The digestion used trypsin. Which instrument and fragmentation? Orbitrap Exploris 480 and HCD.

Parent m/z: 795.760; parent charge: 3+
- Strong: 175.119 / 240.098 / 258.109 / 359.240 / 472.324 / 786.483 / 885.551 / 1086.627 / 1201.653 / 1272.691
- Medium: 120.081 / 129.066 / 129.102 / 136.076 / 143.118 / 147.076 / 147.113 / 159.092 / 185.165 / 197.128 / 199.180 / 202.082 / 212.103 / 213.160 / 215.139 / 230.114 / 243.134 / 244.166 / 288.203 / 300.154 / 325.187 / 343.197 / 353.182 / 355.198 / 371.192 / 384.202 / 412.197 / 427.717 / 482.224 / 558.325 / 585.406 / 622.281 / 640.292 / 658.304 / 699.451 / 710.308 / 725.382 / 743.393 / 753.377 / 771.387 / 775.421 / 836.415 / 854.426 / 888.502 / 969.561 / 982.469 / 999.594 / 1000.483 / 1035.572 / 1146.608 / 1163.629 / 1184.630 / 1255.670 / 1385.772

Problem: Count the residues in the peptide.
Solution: 22 residues in total.

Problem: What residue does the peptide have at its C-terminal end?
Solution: Arginine, i.e. R.

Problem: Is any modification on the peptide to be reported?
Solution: Negative.

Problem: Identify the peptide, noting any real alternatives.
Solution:
#1 EQIEGTLTQLADSNVSNILALR | near certain

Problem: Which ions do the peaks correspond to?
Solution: 175.119 is y1+, 197.128 is int(TL-H2O), 202.082 is int(SN), 215.139 is int(TL), 230.114 is a2+, 240.098 is b2-H2O+, 243.134 is int(IE), 258.109 is b2+, 288.203 is y2+, 300.154 is int(IEG), 343.197 is a3+, 353.182 is b3-H2O+, 359.240 is y3+, 371.192 is b3+, 472.324 is y4+, 482.224 is b4-H2O+, 585.406 is y5+, 640.292 is b6-H2O+, 658.304 is b6+, 699.451 is y6+, 743.393 is a7+, 753.377 is b7-H2O+, 771.387 is b7+, 786.483 is y7+, 854.426 is b8-H2O+, 885.551 is y8+, 999.594 is y9+, 1086.627 is y10+, 1201.653 is y11+, 1255.670 is y12-NH3+, 1272.691 is y12+, 1385.772 is y13+

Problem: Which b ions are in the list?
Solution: b2, b3, b6 and b7.

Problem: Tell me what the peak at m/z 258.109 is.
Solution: m/z 258.109 is assigned as b2+, that is, the first 2 residues (EQ), charge 1+.